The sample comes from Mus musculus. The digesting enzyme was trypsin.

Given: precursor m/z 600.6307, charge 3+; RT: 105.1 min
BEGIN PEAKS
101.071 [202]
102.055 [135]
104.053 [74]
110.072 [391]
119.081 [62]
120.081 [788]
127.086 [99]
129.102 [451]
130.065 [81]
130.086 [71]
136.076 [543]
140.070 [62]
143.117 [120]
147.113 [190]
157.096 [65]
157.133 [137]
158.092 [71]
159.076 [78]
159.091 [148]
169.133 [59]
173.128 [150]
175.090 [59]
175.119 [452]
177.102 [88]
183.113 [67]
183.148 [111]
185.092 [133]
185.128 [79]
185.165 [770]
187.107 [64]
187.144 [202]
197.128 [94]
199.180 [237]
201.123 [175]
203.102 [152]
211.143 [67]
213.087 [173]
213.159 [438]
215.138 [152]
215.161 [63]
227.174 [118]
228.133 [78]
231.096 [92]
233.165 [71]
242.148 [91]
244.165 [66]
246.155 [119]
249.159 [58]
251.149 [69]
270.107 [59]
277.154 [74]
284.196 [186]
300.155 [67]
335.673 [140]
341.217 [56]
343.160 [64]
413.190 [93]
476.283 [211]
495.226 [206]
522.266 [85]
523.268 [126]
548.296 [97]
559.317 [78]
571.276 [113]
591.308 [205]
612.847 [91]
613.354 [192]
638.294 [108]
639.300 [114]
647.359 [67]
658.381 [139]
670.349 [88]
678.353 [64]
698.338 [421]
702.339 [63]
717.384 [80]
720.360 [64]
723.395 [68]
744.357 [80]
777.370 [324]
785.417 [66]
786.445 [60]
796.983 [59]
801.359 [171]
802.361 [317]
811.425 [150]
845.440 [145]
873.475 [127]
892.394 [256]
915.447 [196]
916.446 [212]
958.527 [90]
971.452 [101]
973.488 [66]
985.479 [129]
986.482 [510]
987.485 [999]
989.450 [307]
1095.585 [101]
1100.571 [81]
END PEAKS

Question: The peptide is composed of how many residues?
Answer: 16 amino acid residues.

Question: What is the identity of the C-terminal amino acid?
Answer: Residue: arginine (R).

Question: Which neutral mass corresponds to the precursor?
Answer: Taking the proton mass 1.00728 off the m/z and then multiplying by 3 gives 1798.870 Da.

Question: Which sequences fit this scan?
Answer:
#1 AGFHWVIPDGEDTTVR (very high, 99%)

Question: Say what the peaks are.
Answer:
- 175.119: y1
- 476.283: y4
- 591.308: y5
- 720.360: y6
- 777.370: y7
- 892.394: y8
- 989.450: y9
- 495.226: y9²⁺
- 413.190: b4
- 698.338: b6
- 811.425: b7
- 158.092: y1-NH3
- 702.339: y6-H2O
- 971.452: y9-H2O
- 101.071: a2
- 270.107: internal PDG
- 102.055: immonium E
- 110.072: immonium H
- 120.081: immonium F
- 159.091: immonium W

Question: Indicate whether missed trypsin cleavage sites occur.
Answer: Zero.

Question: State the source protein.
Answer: Deoxyribonuclease-1-like 1 (Dnase1l1, Q9D7J6), residues 220 to 235.